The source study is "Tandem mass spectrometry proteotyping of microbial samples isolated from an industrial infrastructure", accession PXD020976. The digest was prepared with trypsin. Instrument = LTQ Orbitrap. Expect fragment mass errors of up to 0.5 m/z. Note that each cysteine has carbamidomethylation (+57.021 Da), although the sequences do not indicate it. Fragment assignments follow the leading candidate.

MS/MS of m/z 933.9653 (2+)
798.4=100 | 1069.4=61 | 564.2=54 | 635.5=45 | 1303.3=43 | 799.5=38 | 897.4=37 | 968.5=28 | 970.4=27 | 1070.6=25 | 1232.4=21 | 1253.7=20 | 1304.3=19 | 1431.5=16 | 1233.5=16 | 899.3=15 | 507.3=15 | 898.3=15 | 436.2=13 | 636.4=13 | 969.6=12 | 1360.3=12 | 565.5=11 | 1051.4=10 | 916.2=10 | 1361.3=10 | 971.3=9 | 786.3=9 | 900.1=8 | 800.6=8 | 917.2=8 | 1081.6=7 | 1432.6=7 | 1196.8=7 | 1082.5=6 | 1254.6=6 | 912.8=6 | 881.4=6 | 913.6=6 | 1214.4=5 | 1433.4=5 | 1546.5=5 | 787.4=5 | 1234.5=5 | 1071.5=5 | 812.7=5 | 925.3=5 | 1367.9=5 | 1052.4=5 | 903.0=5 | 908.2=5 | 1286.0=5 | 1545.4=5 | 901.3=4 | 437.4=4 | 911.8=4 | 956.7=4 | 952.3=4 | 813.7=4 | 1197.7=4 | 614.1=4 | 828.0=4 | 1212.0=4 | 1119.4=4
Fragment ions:
436.2 y3
507.3 y4
564.2 y5
635.5 y6
798.4 y7
897.4 y8
968.5 y9
1081.6 y10
1253.7 y12
614.1 b5
786.3 b7
899.3 b8
970.4 b9
1069.4 b10
1232.4 b11
1303.3 b12
1431.5 b14
881.4 b8-H2O
952.3 b9-H2O
1051.4 b10-H2O
1214.4 b11-H2O
437.4 y3 13C
636.4 y6 13C
787.4 b7 13C
799.5 y7 13C
898.3 y8 13C
900.1 b8 13C
969.6 y9 13C
971.3 b9 13C
1052.4 b10-H2O 13C
1070.6 b10 13C
1082.5 y10 13C
1233.5 b11 13C
1254.6 y12 13C
1304.3 b12 13C
1432.6 b14 13C
Peptide matches:
1. IEEELGDLAVYAGANFR (confidence 99%)
Formula: C83H127N21O28
Bond coverage: 9 of 16
Source protein: Enolase (LEL_03429, A0A168J2T7)
Position in protein: 417-433
Residues the ladder does not order: I1-L5, G6-D7, N15-R17